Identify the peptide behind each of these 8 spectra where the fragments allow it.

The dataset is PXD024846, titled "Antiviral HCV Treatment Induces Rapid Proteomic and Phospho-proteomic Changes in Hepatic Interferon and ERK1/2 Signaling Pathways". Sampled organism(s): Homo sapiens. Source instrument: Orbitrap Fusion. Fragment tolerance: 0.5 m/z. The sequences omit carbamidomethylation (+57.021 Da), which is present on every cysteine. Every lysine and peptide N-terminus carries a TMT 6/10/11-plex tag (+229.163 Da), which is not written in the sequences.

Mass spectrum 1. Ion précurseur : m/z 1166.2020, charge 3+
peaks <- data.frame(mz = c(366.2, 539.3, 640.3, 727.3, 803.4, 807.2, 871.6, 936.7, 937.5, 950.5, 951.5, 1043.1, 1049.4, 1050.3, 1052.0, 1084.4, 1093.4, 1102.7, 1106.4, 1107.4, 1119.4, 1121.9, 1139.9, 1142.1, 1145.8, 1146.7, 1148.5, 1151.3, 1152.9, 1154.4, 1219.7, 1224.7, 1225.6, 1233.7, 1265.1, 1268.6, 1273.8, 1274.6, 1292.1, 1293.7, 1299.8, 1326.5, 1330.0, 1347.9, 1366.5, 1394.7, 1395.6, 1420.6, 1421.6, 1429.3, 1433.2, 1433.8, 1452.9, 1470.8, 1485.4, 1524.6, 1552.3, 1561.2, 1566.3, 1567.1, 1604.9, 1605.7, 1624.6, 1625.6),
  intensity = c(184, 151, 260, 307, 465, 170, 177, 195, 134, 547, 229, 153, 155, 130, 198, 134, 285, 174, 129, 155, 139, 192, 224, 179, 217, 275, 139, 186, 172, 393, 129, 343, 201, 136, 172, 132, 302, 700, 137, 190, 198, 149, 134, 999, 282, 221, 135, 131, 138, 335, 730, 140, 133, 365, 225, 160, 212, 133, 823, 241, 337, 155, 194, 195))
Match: unknown

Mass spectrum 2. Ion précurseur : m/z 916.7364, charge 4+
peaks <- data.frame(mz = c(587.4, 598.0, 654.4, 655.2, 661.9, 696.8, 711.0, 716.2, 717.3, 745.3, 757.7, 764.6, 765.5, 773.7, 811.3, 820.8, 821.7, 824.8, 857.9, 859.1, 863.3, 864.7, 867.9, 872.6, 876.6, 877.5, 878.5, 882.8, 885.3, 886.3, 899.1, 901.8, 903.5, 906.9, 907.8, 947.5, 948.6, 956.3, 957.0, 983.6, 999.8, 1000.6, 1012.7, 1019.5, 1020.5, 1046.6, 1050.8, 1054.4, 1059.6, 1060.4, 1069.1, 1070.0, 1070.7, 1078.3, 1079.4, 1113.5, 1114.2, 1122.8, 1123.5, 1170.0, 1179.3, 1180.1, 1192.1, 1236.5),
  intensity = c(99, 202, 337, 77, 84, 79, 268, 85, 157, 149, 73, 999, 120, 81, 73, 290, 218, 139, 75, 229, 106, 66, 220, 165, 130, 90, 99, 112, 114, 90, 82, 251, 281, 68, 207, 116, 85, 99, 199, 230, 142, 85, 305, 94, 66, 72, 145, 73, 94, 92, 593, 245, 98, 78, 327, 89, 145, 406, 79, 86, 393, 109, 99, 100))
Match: FHDTSS[+79.9663]PLLISGTSAAELPWAVKPEDK 75%; else FHDTS[+79.9663]SPLLISGTSAAELPWAVKPEDK 15%; else FHDT[+79.9663]SSPLLISGTSAAELPWAVKPEDK 5%
The doubt is over which residue is modified.
Labelled peaks (best match): 598.0 = b(8)++; 654.4 = b(9)++; 661.9 = b(10)-H3PO4++; 711.0 = b(10)++; 717.3 = y(4)+; 764.6 = y(9)++; 899.1 = b(16)-H3PO4++; 983.6 = b(7)-H3PO4+ or b(23)+++; 1012.7 = b(17)++; 1050.8 = y(15)++; 1069.1 = b(18)++; 1079.4 = y(16)++; 1122.8 = y(17)++; 1179.3 = y(18)++

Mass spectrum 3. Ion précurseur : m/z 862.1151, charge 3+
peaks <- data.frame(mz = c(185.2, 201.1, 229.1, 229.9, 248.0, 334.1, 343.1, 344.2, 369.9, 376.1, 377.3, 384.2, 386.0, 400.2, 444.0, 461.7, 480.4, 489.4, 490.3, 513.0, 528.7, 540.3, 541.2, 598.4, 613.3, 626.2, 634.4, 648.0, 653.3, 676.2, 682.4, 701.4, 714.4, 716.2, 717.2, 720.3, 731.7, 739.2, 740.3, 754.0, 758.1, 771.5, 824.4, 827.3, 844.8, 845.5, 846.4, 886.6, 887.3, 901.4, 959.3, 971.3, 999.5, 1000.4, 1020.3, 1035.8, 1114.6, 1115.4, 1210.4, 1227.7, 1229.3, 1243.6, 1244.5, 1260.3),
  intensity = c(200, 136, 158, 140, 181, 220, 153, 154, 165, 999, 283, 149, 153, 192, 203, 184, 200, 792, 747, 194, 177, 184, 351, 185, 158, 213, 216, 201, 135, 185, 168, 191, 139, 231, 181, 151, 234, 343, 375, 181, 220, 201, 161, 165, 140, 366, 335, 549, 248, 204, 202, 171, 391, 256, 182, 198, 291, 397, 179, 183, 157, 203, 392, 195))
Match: LGPQNFIDETS[+79.9663]DIENLLK 80%; else LGPQNFIDET[+79.9663]SDIENLLK 20%
The doubt is over which residue is modified.
Labelled peaks (best match): 343.1 = b(1)+; 376.1 = y(1)+; 377.3 = y(1)+ 13C; 400.2 = b(2)+; 489.4 = y(2)+; 613.3 = b(9)-H2O++; 739.2 = b(5)+; 845.5 = y(5)+; 886.6 = b(6)+; 999.5 = b(7)+ or b(16)-H3PO4++; 1114.6 = b(8)+; 1243.6 = b(9)+ or y(9)-H3PO4+

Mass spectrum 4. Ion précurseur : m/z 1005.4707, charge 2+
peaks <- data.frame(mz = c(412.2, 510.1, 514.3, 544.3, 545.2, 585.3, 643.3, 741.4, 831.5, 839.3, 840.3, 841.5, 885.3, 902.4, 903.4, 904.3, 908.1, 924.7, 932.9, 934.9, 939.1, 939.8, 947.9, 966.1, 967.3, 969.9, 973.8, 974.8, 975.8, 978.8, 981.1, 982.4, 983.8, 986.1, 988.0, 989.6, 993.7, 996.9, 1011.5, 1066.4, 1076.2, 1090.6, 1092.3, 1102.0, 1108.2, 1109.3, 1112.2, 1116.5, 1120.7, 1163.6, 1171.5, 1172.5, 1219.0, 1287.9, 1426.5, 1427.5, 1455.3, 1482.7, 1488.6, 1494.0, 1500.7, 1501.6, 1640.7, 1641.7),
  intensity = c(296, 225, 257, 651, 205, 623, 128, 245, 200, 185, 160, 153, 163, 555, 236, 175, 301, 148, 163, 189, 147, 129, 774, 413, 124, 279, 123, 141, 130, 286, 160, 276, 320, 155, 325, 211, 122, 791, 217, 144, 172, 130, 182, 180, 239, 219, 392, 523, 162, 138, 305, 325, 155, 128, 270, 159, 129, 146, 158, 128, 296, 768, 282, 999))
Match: QVGETSAPGDTLDGT[+79.9663]PR 95%
Modifications: phosphorylation on T15
Error: -1.9 ppm
Labelled peaks: 412.2 = y(4)-H3PO4+; 510.1 = y(4)+; 514.3 = b(3)+; 643.3 = b(4)+; 741.4 = y(7)-H3PO4+; 831.5 = b(6)+; 839.3 = y(7)+; 902.4 = b(7)+; 903.4 = b(7)+ 13C; 982.4 = b(8)-NH3+; 1011.5 = y(9)+; 1171.5 = b(10)+; 1482.7 = b(13)-H2O+; 1500.7 = b(13)+; 1640.7 = b(15)-H3PO4+

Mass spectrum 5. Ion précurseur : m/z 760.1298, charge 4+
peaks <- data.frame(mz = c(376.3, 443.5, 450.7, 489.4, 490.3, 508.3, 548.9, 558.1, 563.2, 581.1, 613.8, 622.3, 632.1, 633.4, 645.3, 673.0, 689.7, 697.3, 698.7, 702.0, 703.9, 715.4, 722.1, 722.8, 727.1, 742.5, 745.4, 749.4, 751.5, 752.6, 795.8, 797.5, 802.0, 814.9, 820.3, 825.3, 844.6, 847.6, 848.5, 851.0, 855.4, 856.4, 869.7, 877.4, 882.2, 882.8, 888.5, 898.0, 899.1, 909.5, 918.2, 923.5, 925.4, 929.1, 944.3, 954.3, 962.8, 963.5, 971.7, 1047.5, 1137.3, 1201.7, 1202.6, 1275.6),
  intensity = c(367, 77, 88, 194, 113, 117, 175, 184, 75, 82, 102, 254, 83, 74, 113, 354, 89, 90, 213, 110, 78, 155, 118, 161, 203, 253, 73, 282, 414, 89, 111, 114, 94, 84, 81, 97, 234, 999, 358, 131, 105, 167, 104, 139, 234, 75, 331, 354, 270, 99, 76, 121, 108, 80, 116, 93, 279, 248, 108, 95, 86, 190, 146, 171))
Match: S[+79.9663]PSSPYSVETPYGFHLDLDFLK 50%; else SPSS[+79.9663]PYSVETPYGFHLDLDFLK 30%; else SPS[+79.9663]SPYSVETPYGFHLDLDFLK 10%; else SPSSPYS[+79.9663]VETPYGFHLDLDFLK 5%
The doubt is over which residue is modified.
Labelled peaks (best match): 376.3 = y(1)+; 489.4 = y(2)+; 563.2 = b(3)-H2O+; 751.5 = y(4)+; 752.6 = y(4)+ 13C; 847.6 = y(12)++; 898.0 = y(13)++; 962.8 = y(14)++; 1137.3 = y(17)++; 1201.7 = b(19)++; 1275.6 = b(20)++

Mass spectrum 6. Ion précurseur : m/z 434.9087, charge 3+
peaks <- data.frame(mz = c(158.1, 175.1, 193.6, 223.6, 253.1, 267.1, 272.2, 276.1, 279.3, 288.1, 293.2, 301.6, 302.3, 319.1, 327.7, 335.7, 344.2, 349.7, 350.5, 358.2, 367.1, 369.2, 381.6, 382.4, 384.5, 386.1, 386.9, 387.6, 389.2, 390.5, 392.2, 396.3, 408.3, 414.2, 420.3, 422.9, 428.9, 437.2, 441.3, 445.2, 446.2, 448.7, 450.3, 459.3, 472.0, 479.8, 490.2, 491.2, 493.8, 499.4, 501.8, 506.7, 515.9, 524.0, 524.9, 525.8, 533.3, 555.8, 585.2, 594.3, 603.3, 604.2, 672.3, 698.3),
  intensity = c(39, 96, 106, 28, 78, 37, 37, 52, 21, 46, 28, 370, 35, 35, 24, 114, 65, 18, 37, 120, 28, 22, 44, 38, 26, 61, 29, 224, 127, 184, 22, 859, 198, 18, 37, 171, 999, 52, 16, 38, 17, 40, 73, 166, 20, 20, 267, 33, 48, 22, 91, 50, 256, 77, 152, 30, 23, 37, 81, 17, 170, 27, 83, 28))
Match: RFS[+79.9663]LTTLR 99%
Modifications: phosphorylation on S3
Error: -1.3 ppm
Labelled peaks: 158.1 = y(1)-NH3+; 175.1 = y(1)+; 193.6 = b(1)++; 288.1 = y(2)+; 301.6 = b(3)-H3PO4++; 358.2 = a(1)+ or b(4)-H3PO4++; 389.2 = y(3)+; 428.9 = p-H2O+++; 459.3 = y(7)++ or b(6)-H3PO4++; 490.2 = y(4)+; 491.2 = y(4)+ 13C; 515.9 = b(7)-H3PO4++; 533.3 = b(2)+; 603.3 = y(5)+; 604.2 = y(5)+ 13C; 672.3 = y(6)-H3PO4+ or a(3)+

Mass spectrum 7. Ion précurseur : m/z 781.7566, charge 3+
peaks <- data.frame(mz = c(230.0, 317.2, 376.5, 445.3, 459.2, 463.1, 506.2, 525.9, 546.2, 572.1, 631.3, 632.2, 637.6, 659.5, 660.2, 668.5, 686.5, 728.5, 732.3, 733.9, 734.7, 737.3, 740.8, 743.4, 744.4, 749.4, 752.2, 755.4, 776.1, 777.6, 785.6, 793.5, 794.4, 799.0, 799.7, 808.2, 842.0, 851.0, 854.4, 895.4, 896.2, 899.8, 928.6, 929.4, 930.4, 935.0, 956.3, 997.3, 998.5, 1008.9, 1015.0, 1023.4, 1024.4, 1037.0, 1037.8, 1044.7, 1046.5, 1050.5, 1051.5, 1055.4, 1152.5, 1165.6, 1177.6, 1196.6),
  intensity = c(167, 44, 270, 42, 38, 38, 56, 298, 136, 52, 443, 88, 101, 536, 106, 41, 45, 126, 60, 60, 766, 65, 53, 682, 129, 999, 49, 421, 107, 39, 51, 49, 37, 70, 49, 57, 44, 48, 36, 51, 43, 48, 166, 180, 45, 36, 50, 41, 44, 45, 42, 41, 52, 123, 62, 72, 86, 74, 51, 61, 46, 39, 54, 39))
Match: SGGDFKPTS[+79.9663]PSLPASK 90%; else SGGDFKPT[+79.9663]SPSLPASK 5%
The doubt is over which residue is modified.
Modifications: phosphorylation on S9
Error: -0.5 ppm
Labelled peaks (best match): 317.2 = b(1)+; 445.3 = y(2)-H2O+; 463.1 = y(2)+; 525.9 = b(6)++; 546.2 = b(4)+; 631.3 = y(4)+; 632.2 = y(4)+ 13C; 659.5 = b(9)-H3PO4++; 749.4 = p-H3PO4+++; 776.1 = p-H2O+++; 928.6 = y(7)+; 1050.5 = b(6)+; 1051.5 = b(6)+ 13C; 1196.6 = y(9)+

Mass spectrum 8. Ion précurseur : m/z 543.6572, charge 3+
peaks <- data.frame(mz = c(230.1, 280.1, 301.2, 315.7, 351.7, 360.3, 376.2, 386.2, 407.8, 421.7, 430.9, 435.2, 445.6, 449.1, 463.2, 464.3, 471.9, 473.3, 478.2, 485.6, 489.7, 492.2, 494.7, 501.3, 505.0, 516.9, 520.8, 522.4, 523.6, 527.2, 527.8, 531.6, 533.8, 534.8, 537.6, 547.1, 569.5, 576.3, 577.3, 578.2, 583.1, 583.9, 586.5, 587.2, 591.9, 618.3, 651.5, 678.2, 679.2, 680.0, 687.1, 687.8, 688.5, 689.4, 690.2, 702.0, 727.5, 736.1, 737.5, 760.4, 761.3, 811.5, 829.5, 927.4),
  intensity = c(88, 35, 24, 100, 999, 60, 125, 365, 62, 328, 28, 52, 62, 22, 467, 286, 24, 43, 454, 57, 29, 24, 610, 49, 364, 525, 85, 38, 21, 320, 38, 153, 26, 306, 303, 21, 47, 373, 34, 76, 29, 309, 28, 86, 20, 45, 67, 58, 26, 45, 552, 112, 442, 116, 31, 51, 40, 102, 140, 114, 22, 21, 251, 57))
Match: KDS[+79.9663]ALLSK 99%
Modifications: phosphorylation on S3
Error: -1.3 ppm
Labelled peaks: 351.7 = b(2)++; 376.2 = y(1)+; 386.2 = b(3)-H3PO4++; 421.7 = b(4)-H3PO4++; 435.2 = b(3)++; 463.2 = y(2)+; 478.2 = b(5)-H3PO4++; 527.2 = b(5)++; 534.8 = b(6)-H3PO4++; 537.6 = p-H2O+++; 576.3 = y(3)+; 577.3 = y(3)+ 13C; 583.9 = b(6)++; 587.2 = b(1)+; 760.4 = y(5)+; 761.3 = y(5)+ 13C; 829.5 = y(6)-H3PO4+; 927.4 = y(6)+